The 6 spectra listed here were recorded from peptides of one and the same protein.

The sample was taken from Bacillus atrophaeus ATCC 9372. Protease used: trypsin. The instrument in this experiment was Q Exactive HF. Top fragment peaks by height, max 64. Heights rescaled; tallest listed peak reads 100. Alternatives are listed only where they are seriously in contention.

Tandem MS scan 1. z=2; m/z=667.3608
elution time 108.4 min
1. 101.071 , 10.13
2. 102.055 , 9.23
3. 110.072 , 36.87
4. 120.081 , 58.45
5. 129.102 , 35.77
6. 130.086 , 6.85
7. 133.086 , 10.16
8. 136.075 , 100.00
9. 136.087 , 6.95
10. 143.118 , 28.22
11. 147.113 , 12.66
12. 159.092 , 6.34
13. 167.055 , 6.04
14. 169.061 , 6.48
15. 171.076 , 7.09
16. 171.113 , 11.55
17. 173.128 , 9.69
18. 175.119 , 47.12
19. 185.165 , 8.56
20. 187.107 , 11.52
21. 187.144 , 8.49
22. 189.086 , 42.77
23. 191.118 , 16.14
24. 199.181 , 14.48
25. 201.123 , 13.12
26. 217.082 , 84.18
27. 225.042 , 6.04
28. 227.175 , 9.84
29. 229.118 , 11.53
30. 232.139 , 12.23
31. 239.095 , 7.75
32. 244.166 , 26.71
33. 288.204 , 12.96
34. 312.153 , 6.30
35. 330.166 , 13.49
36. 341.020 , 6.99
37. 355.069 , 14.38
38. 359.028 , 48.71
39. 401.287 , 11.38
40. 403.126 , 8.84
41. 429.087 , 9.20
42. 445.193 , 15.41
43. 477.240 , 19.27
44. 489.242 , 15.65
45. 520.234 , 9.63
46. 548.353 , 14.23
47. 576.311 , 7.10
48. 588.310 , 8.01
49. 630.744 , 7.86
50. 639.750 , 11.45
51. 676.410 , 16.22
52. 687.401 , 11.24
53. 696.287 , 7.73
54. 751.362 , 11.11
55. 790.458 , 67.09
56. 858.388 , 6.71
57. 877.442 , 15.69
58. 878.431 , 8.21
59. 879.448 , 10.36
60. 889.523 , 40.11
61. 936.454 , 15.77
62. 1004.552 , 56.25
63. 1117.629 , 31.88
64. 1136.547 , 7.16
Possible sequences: {"SELDVNQFLIR": "high"}
Peak assignments:
* 217.082 = b2
* 790.458 = y6
* 120.081 = immonium F
* 1004.552 = y8
* 175.119 = y1
* 189.086 = a2
* 889.523 = y7
* 1117.629 = y9
* 676.410 = y5
* 489.242 = internal VNQF
* 445.193 = b4
* 199.181 = internal LI-CO
* 548.353 = y4
* 330.166 = b3
* 201.123 = internal LD-CO
* 288.204 = y2
* 229.118 = internal LD
* 401.287 = y3
* 101.071 = immonium Q
* 227.175 = internal LI
* 102.055 = immonium E
* 312.153 = b3-H2O

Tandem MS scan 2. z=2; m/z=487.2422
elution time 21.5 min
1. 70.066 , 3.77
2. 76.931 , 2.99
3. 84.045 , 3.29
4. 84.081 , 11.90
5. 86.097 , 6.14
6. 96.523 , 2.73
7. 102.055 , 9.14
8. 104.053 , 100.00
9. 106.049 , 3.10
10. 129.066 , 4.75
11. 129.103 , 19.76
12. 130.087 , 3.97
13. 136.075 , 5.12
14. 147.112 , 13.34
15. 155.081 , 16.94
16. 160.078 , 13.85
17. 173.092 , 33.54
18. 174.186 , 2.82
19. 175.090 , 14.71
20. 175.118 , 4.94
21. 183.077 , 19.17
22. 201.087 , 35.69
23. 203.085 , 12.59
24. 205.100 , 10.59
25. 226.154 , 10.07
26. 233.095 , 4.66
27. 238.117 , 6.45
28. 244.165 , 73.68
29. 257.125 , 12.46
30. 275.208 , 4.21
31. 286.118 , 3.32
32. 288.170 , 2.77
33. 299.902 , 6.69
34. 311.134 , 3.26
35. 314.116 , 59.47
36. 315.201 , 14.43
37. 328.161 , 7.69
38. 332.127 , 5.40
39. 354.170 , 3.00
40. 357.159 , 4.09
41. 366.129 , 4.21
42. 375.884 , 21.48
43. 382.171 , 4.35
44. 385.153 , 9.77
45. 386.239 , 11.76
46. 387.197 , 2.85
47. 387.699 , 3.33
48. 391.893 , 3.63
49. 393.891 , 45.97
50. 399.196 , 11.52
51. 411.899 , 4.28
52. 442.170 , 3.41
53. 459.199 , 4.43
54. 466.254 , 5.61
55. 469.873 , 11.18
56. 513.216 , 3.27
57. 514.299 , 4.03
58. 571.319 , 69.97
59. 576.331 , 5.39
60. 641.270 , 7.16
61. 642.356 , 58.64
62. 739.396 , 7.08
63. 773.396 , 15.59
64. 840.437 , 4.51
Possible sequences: {"EAMAGQAAPK": "high"}
Peak assignments:
* 104.053 = immonium M
* 244.165 = y2
* 571.319 = y6
* 314.116 = b3-H2O
* 642.356 = y7
* 201.087 = b2
* 173.092 = a2
* 129.103 = y1-H2O
* 183.077 = b2-H2O
* 773.396 = y8
* 175.090 = internal AM-CO
* 315.201 = y3
* 147.112 = y1
* 203.085 = internal AM
* 257.125 = internal AGQ
* 84.081 = immonium K-NH3
* 386.239 = y4
* 226.154 = y2-H2O
* 385.153 = b4-H2O
* 102.055 = a1
* 328.161 = internal AGQA
* 641.270 = b7-H2O
* 332.127 = b3
* 129.066 = internal AG
* 514.299 = y5
* 130.087 = y1-NH3
* 70.066 = immonium P
* 442.170 = b5-H2O
* 84.045 = immonium E-H2O
* 387.197 = y8 2+

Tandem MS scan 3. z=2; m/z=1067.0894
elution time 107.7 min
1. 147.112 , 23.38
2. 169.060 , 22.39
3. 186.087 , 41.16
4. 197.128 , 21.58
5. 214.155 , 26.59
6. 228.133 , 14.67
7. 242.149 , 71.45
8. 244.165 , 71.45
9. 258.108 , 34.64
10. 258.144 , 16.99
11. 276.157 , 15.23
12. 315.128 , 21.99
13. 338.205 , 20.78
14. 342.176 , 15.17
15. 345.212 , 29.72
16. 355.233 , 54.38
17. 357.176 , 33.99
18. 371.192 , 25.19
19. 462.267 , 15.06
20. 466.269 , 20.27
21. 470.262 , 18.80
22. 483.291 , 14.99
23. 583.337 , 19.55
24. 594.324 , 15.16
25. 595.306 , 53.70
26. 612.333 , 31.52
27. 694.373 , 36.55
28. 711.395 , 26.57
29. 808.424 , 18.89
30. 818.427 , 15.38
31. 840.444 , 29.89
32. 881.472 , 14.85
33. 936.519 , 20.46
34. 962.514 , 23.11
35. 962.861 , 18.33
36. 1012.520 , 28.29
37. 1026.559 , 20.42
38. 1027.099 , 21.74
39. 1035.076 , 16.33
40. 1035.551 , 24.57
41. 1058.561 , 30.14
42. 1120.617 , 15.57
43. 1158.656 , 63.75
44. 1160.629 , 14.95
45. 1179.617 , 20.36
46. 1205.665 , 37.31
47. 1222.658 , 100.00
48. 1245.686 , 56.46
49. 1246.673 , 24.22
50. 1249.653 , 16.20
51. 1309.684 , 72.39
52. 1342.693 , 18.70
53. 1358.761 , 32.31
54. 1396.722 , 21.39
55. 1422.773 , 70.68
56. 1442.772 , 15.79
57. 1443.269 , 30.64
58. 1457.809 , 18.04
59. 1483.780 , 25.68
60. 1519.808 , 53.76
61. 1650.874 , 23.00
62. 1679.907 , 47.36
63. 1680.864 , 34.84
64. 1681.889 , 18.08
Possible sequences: {"QLIQEVLSPLGHNLM(ox)VTPK": "high"}
Peak assignments:
* 1222.658 = y11
* 1309.684 = y12
* 242.149 = b2
* 244.165 = y2
* 1422.773 = y13
* 1158.656 = y11-CH4SO
* 1245.686 = y12-CH4SO
* 355.233 = b3
* 595.306 = b5-NH3
* 694.373 = b6-NH3
* 258.108 = internal QE
* 357.176 = internal QEV
* 612.333 = b5
* 345.212 = y3
* 1012.520 = y9
* 214.155 = a2
* 711.395 = b6
* 371.192 = internal IQE
* 147.112 = y1
* 1650.874 = y15
* 338.205 = b3-NH3
* 466.269 = b4-NH3
* 470.262 = internal IQEV
* 594.324 = b5-H2O
* 483.291 = b4
* 228.133 = internal NL

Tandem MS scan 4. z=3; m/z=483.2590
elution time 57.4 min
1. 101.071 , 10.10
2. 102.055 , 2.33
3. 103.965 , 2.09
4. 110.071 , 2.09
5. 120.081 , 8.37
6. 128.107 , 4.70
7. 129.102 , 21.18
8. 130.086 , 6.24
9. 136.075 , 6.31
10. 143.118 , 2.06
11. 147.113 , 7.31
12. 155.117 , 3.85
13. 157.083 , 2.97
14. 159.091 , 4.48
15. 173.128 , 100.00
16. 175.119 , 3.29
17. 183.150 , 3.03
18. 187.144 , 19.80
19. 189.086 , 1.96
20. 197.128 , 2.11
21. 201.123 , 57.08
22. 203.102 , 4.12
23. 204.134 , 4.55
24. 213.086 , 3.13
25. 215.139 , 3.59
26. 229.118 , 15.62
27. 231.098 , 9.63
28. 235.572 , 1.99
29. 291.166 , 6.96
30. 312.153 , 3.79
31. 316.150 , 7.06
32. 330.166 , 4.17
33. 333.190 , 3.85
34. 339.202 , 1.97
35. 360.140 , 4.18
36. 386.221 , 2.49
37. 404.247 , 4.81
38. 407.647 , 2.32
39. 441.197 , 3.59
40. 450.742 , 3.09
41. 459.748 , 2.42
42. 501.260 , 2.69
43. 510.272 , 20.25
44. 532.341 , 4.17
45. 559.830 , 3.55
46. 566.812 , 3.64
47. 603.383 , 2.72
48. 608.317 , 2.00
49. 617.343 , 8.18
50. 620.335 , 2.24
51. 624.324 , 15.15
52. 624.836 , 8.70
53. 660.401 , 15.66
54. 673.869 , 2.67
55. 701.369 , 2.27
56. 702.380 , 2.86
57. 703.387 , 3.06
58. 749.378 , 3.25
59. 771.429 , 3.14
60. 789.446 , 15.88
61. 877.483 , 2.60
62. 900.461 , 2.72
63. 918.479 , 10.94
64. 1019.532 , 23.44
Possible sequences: {"TVDITEEGAKLSGK": "high"}
Peak assignments:
* 173.128 = a2
* 201.123 = b2
* 1019.532 = y10
* 129.102 = y1-H2O
* 510.272 = y10 2+
* 187.144 = internal IT-CO
* 789.446 = y8
* 660.401 = y7
* 229.118 = internal DI
* 624.324 = y12 2+
* 918.479 = y9
* 231.098 = internal TE
* 147.113 = y1
* 316.150 = b3
* 291.166 = y3
* 130.086 = y1-NH3
* 404.247 = y4
* 204.134 = y2
* 360.140 = internal TEE
* 532.341 = y5
* 330.166 = internal DIT
* 203.102 = internal TE-CO
* 312.153 = internal DIT-H2O
* 566.812 = y11 2+
* 215.139 = internal IT
* 771.429 = y8-H2O
* 213.086 = internal TE-H2O
* 450.742 = y9-H2O 2+
* 603.383 = y6
* 501.260 = y10-H2O 2+
* 673.869 = y13 2+
* 386.221 = y8-H2O 2+
* 459.748 = y9 2+
* 102.055 = immonium E
* 197.128 = internal IT-H2O

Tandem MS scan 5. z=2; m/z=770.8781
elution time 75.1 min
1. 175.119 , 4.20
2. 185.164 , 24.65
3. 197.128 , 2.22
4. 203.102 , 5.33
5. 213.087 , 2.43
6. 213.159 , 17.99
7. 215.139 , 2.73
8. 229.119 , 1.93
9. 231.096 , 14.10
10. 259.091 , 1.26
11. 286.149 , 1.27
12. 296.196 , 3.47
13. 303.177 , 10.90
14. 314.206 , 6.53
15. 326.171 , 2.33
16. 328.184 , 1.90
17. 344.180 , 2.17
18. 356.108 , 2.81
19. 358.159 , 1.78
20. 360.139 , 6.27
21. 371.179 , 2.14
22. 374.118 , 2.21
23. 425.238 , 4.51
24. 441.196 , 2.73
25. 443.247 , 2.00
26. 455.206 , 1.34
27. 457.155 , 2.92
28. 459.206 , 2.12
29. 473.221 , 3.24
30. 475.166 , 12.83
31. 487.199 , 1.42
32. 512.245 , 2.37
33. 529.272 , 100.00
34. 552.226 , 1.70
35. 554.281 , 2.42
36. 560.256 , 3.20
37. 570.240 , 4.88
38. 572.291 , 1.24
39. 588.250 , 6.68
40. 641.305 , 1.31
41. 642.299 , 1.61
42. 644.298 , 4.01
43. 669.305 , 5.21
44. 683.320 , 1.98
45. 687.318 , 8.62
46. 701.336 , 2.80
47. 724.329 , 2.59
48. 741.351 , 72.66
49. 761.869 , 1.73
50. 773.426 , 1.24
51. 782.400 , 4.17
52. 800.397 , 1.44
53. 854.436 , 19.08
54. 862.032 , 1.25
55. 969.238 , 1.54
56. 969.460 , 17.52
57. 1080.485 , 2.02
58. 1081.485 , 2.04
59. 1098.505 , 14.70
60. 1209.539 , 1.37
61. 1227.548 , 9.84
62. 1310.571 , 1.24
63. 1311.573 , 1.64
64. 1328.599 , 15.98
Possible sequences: {"VLTEEDLPDPEQR": "high"}
Peak assignments:
* 529.272 = y4
* 741.351 = y6
* 185.164 = a2
* 854.436 = y7
* 213.159 = b2
* 969.460 = y8
* 1328.599 = y11
* 1098.505 = y9
* 231.096 = internal TE
* 475.166 = internal TEED
* 303.177 = y2
* 1227.548 = y10
* 687.318 = b6
* 314.206 = b3
* 360.139 = internal TEE
* 203.102 = internal TE-CO
* 669.305 = b6-H2O
* 425.238 = b4-H2O
* 175.119 = y1
* 644.298 = y5
* 296.196 = b3-H2O
* 473.221 = internal LTEE
* 356.108 = internal EED-H2O
* 441.196 = internal DLPD
* 215.139 = internal LT
* 724.329 = y6-NH3
* 213.087 = internal PD
* 554.281 = b5-H2O
* 512.245 = y4-NH3
* 326.171 = internal DLP
* 197.128 = internal LT-H2O
* 374.118 = internal EED
* 344.180 = internal LTE
* 371.179 = y6 2+
* 1081.485 = y9-NH3
* 1080.485 = y9-H2O
* 443.247 = b4
* 229.119 = internal DL
* 358.159 = internal EDL
* 761.869 = precursor-H2O 2+
* 1311.573 = y11-NH3
* 800.397 = b7
* 487.199 = internal EEDL
* 1209.539 = y10-H2O
* 286.149 = y2-NH3
* 259.091 = internal EE
* 572.291 = b5
* 1310.571 = y11-H2O

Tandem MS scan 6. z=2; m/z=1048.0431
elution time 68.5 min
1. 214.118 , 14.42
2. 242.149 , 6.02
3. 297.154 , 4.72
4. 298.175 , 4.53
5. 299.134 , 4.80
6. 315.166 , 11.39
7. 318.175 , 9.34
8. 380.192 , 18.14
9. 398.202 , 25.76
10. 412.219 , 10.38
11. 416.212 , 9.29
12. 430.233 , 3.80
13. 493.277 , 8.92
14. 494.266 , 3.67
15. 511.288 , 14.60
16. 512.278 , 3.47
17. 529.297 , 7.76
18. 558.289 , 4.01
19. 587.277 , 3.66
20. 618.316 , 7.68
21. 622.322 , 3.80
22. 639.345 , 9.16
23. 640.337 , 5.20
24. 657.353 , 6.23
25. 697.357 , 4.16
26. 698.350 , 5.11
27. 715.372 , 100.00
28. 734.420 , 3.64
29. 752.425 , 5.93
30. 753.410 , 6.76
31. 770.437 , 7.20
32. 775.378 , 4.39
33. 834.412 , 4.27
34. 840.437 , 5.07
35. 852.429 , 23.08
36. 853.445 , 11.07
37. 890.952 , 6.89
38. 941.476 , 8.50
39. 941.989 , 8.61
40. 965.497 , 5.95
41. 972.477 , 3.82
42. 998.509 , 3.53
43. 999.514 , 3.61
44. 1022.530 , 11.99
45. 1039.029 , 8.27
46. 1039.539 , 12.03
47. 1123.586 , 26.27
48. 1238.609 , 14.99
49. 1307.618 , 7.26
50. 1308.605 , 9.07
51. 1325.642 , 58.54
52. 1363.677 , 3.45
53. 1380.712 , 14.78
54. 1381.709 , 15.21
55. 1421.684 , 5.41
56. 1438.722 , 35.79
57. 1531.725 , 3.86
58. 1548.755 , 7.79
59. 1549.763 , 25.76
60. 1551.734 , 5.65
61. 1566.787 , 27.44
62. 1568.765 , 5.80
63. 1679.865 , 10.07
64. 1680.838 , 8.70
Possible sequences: {"VNTTIQISDTGIHPGSGVGNK": "high"}
Peak assignments:
* 715.372 = y8
* 1325.642 = y14
* 1438.722 = y15
* 1566.787 = y16
* 1123.586 = y12
* 398.202 = b4-H2O
* 1549.763 = y16-NH3
* 852.429 = y9
* 1381.709 = b13 13C
* 1238.609 = y13
* 1380.712 = b13
* 511.288 = b5-H2O
* 214.118 = b2
* 1039.539 = precursor-NH3 2+
* 1022.530 = y11
* 315.166 = b3
* 1679.865 = y17
* 318.175 = y3
* 416.212 = b4
* 639.345 = b6-H2O
* 1308.605 = y14-NH3
* 941.476 = y19 2+
* 1039.029 = precursor-H2O 2+
* 1548.755 = y16-H2O
* 529.297 = b5
* 618.316 = y7
* 1307.618 = y14-H2O
* 770.437 = b7
* 890.952 = y18 2+
* 753.410 = b7-NH3
* 657.353 = b6
* 242.149 = internal IQ
* 752.425 = b7-H2O
* 1421.684 = y15-NH3
* 640.337 = b6-NH3
* 698.350 = y8-NH3
* 840.437 = y17 2+
* 299.134 = internal PGSG
* 297.154 = b3-H2O
* 775.378 = y16-NH3 2+
* 834.412 = y9-H2O
* 697.357 = y8-H2O
* 998.509 = y20 2+
* 1363.677 = b13-NH3

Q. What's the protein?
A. Germination protease (gpr, A0ABM5LZ34).

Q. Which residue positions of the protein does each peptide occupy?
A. SELDVNQFLIR (4-14), EAMAGQAAPK (23-32), TVDITEEGAKLSGK (52-65), VNTTIQISDTGIHPGSGVGNK (201-221), VLTEEDLPDPEQR (285-297), QLIQEVLSPLGHNLMVTPK (314-332).

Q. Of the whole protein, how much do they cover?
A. 24% coverage, from 88 of 367 residues.